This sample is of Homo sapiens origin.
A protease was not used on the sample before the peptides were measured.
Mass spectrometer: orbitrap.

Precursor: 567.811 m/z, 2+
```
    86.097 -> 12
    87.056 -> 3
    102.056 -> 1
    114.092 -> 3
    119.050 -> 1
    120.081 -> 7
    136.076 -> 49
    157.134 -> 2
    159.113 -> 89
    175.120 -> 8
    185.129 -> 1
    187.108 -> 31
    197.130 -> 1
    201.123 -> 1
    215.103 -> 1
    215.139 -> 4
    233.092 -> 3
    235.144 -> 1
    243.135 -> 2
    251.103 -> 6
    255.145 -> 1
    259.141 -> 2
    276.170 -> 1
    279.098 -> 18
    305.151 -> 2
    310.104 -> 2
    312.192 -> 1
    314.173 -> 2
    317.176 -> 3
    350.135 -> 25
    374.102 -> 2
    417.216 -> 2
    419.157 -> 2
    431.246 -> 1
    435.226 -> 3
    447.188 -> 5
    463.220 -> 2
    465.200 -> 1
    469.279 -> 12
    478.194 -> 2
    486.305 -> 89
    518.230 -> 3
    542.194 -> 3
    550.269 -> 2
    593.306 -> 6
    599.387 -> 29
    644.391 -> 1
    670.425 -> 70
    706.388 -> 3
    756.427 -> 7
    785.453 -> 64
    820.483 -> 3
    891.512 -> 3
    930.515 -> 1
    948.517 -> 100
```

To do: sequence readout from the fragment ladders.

The precursor, m/z 567.811 with charge state 2+, has neutral mass 1133.607 Da.

y series | from C-terminus | start H2O + H+ (19.018):
y1 175.120: +156.102 = R
y2 276.170: +101.050 = T
y4 486.305: +210.135 = a gap that fits L/I + P (order open)
y5 599.387: +113.082 = L/I
y6 670.425: +71.038 = A
y7 785.453: +115.028 = D
y8 948.517: +163.064 = Y
Remainder from the last y ion to MH+: 186.10 = a gap that fits W, or S + V (order open)

b ions read from the N-terminal end; the starting point is a proton (1.007):
b2 187.108: +186.101 = a gap that fits S + V (order open)
b4 465.200: +278.092 = a gap that fits D + Y, or F + M, or M + M(+15.99) (order open)

The steps fix [186.101]YDAL[210.135]TR, where a mass stands for residues that they leave open. L stands for leucine or isoleucine, which have the same mass.

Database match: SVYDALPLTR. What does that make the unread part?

186.101 Da is SV, whose residues add up to 186.100.
210.135 Da is PL, whose residues add up to 210.137.
Peptide mass: 1133.608 Da (calculated).

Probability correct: 99%
Matched peaks:
| m/z | ion |
|---|---|
| 86.10 | imm. L/I |
| 136.08 | imm. Y |
| 157.13 | int. AL-CO |
| 159.11 | a(2) |
| 175.12 | y(1) |
| 185.13 | int. AL |
| 187.11 | b(2) |
| 197.13 | int. LT-H2O |
| 215.14 | int. LT |
| 251.10 | int. YD-CO |
| 259.14 | y(2)-NH3 |
| 276.17 | y(2) |
| 279.10 | int. YD |
| 312.19 | int. PLT |
| 350.14 | int. YDA |
| 447.19 | b(4)-H2O |
| 463.22 | int. YDAL |
| 465.20 | b(4) |
| 469.28 | y(4)-NH3 |
| 486.31 | y(4) |
| 518.23 | b(5)-H2O |
| 599.39 | y(5) |
| 670.43 | y(6) |
| 785.45 | y(7) |
| 930.52 | y(8)-H2O |
| 948.52 | y(8) |